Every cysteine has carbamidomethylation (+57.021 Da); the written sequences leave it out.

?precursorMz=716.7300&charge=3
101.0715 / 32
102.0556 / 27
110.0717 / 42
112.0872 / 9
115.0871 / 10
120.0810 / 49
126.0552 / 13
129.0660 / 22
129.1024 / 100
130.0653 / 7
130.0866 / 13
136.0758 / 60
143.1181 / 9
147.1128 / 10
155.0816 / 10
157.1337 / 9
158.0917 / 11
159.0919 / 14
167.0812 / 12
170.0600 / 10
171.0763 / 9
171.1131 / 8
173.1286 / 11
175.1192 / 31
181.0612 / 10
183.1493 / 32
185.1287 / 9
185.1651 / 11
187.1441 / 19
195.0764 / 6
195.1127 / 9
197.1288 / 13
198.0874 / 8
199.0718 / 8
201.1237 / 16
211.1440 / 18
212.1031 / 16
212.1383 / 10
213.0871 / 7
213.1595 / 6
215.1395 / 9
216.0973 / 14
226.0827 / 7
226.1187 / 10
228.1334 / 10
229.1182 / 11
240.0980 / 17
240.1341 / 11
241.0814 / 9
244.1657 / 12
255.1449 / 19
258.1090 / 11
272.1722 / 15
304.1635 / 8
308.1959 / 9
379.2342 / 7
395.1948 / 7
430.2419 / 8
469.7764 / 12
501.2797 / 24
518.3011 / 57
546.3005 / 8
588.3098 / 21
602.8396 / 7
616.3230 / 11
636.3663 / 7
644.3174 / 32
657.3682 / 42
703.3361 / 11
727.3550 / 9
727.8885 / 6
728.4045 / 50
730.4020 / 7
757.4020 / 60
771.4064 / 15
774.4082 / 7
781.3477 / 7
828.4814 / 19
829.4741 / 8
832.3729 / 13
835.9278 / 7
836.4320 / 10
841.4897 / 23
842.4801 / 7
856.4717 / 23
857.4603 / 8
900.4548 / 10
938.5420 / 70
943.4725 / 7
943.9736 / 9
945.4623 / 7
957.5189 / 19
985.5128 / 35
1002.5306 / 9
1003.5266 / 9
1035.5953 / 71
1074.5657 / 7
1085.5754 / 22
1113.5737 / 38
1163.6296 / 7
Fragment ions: 1035.5953 = y11 | 938.5420 = y10 | 757.4020 = b7 | 518.3011 = y11^2 | 728.4045 = y8 | 657.3682 = y7 | 1113.5737 = b10 | 985.5128 = b9 | 101.0715 = imm Q | 644.3174 = b6 | 175.1192 = y1 | 102.0556 = imm E | 501.2797 = y5 | 856.4717 = b8 | 841.4897 = y9 | 1085.5754 = a10 | 255.1449 = y2-NH3 | 957.5189 = a9 | 828.4814 = a8 | 272.1722 = y2 | 469.7764 = y10^2 | 158.0917 = y1-NH3 | 616.3230 = a6 | 228.1334 = AGV internal | 308.1959 = PPL internal | 112.0872 = imm R-NH3 | 829.4741 = y17-NH3^2 | 430.2419 = y4 | 379.2342 = PPLA internal
Putative peptide: MRDAGLLVEQPPLAGVAASPR (prob. 90%)
Mods: none | Molecular formula: C93H158N28O28S | Share of listed intensity explained: 45% | Bonds covered: 13 of 20 | Protein: Nuclear factor of activated T-cells, cytoplasmic 2 (NFATC2, Q13469) | Location: 130-150 | Stretches of unproven order: M1-L6, G15-V16, A18-S19

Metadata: The biological source of the sample is Homo sapiens. Conditions of this sample: material: peripheral blood mononuclear cells; treatment: inflammatory stimulation; extract: cytoplasmic protein fraction; method: Q Exactive, shotgun LC-MS/MS. Digestion enzyme: trypsin. Spectra were acquired by HCD fragmentation.